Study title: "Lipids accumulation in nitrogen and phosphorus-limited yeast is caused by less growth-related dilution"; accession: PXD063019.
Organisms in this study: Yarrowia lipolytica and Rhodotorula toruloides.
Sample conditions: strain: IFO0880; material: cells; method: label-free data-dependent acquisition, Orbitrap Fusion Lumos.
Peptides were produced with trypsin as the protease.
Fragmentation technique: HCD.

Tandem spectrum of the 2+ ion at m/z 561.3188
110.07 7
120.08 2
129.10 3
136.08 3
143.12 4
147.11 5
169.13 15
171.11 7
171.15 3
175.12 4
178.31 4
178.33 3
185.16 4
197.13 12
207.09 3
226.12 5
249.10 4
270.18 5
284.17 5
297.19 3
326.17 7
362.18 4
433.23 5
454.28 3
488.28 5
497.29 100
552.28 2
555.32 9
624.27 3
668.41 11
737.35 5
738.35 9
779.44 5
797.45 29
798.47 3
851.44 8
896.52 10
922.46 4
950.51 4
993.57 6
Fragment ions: 147.11 (y(1) +K), 284.17 (y(2) +H), 454.28 (y(4) +GL), 555.32 (y(5) +T), 668.41 (y(6) +I), 797.45 (y(7) +E), 896.52 (y(8) +V), 993.57 (y(9) +P), 497.29 (y(9)(2+)), 226.12 (b(3) +GAP), 129.10 (y(1)-18), 779.44 (y(7)-18), 488.28 (y(9)-18(2+)), 143.12 (internal-GL-28), 169.13 (internal-PV-28), 171.11 (internal-GL), 197.13 (internal-PV), 326.17 (internal-PVE), 110.07 (imm. H)
Peptide: GAPVEITGLHK
Confidence: high
Runners-up: none found
PTMs: none; Chemical formula: C50H84N14O15; Cleavages seen: 8 of 10; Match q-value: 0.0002; Precursor neutral mass: 1120.623 Da; Peptide ends: one end was not made by the enzyme